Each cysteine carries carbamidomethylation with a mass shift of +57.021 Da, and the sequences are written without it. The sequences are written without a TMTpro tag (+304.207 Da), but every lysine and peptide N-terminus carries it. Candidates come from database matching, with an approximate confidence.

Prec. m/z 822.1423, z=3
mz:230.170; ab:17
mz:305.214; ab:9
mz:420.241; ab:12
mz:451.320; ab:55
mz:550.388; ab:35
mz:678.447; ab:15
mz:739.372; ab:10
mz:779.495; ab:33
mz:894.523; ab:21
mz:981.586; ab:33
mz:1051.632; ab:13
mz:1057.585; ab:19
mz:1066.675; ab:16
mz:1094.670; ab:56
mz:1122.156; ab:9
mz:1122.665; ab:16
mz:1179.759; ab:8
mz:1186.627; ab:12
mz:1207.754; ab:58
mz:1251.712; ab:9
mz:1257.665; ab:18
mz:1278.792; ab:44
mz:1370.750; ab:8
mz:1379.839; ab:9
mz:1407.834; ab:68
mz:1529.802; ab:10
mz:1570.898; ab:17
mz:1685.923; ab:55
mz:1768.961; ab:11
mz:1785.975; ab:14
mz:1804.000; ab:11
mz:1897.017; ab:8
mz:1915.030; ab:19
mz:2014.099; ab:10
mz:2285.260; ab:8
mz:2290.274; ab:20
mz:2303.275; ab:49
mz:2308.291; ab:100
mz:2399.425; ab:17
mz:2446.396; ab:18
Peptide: DKEIIAEYDTQVK
Match probability: 99%
Mods: only the fixed ones
Calculated mass: 2463.4042 Da
Mass error: +0.3 ppm
Explained intensity: 67%
Cleavages seen: 11 of 12
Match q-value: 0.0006
Protein match: SLIT-ROBO Rho GTPase-activating protein 2 (Srgap2, D4A208)
Protein positions: 10-22
Protein's organism: Rattus norvegicus
Precursor neutral mass: 2463.405 Da
Peaks accounted for: 451.320 [y1] | 550.388 [y2] | 678.447 [y3] | 779.495 [y4] | 894.523 [y5] | 1057.585 [y6] | 1186.627 [y7] | 1257.665 [y8] | 1370.750 [y9] | 420.241 [b1] | 981.586 [b3] | 1094.670 [b4] | 1207.754 [b5] | 1278.792 [b6] | 1407.834 [b7] | 1570.898 [b8] | 1685.923 [b9] | 1915.030 [b11] | 2014.099 [b12] | 1768.961 [b10-H2O] | 1897.017 [b11-H2O] | 1066.675 [a4] | 1179.759 [a5] | 1379.839 [a7] | 305.214 [cleaved tag]

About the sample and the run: Material from Rattus norvegicus was analysed. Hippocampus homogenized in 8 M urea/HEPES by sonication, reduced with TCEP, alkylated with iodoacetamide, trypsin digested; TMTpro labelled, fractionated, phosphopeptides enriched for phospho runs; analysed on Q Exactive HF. Experimental condition: material: hippocampus; time: young adult (8 weeks old at start); tmt mix: ethanol gavage and water gavage rats; fraction: 22. Proteins were digested with trypsin. Analysis was carried out on Q Exactive HF.